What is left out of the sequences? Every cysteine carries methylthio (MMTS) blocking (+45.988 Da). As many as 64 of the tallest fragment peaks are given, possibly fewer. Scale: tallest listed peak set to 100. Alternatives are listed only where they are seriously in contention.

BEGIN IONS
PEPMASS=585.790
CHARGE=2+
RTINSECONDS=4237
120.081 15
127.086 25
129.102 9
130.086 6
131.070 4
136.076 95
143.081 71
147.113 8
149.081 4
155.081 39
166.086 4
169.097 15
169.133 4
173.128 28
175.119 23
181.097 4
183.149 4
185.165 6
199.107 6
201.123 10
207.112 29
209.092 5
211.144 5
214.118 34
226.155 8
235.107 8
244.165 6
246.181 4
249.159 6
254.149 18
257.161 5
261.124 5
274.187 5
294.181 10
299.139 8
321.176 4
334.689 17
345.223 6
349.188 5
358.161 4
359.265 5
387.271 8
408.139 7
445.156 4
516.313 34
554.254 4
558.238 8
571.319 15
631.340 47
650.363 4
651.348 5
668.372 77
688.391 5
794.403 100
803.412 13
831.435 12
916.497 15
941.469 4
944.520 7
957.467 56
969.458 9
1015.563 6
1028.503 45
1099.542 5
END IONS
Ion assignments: y1+ +R at 175.119, y2+ +V at 274.187, y3+ +L at 387.271, y4+ +E at 516.313, y5+ +D at 631.340, y6+ +Y at 794.403, y7+ +Y at 957.467, y8+ +A at 1028.503, y9+ +A at 1099.542, b2+ +AA at 143.081, b3+ +A at 214.118, y2-NH3+ at 257.161, internal AY-CO at 207.112, internal AY at 235.107, internal DEL at 358.161, internal YDE at 408.139, Y immonium at 136.076
Proposed peptide: AAAYYDELVR 99%
Elemental formula: C53H79N13O17; Cleavages seen: 9 of 9; Observed mass: 1169.565 Da

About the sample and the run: Sample origin: Marchantia polymorpha. The peptides come from proteins digested with trypsin. MS/MS on Orbitrap Exploris 480, fragmentation by HCD.